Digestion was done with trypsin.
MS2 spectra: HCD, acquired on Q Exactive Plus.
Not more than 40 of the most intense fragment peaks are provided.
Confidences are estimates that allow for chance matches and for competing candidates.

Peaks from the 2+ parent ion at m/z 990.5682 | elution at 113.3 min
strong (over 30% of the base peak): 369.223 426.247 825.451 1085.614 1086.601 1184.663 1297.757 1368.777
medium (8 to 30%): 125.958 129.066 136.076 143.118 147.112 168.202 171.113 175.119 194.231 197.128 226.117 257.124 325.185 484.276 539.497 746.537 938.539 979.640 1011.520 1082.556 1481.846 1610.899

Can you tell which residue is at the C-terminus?
Arginine, symbol R.

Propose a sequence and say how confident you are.
AQGLELALVFLGQTLGPPR
Chance of being right: 0.99

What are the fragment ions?
internal GL-28 (143.118); internal GL (171.113); y1 (175.119); b3 (257.124); y3 (369.223); y4 (426.247); y8 (825.451); y9 (938.539); y10 (1085.614); y11 (1184.663); y12 (1297.757); y13 (1368.777); y15 (1610.899)

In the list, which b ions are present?
b3.

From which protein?
Integrator complex assembly factor BRAT1 (BRAT1, Q6PJG6), residues 652 to 670.

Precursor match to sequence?
Theory gives m/z 990.5675; the error is then +0.7 ppm.